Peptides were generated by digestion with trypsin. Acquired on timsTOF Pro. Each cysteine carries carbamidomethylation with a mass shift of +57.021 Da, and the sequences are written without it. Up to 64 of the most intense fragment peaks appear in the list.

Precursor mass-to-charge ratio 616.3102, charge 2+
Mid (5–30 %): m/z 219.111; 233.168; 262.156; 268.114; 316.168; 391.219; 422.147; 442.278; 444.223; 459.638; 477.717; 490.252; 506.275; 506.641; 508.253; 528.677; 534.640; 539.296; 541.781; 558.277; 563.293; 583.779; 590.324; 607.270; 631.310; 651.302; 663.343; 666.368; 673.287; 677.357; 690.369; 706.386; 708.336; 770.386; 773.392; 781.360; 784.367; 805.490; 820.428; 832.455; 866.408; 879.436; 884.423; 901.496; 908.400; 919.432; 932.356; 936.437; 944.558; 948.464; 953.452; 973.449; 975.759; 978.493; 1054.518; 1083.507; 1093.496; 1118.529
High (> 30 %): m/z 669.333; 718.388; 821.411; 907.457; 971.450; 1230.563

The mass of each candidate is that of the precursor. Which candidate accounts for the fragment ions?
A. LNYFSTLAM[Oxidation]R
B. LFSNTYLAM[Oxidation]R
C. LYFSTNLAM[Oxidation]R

Which one? B, LFSNTYLAM[Oxidation]R. Matches (b and y ions) = 2 for A, 7 for B and 2 for C.

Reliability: 99%
Annotation:
  233.168 a2
  442.278 y4-CH4SO
  444.223 b4-H2O
  477.717 y8-NH3++
  506.275 y4
  563.293 b5
  669.333 y5
  706.386 y6-CH4SO
  708.336 b6-H2O
  770.386 y6
  820.428 y7-CH4SO
  821.411 b7-H2O
  866.408 y7-H2O
  884.423 y7
  907.457 y8-CH4SO
  953.452 y8-H2O
  971.450 y8
  1118.529 y9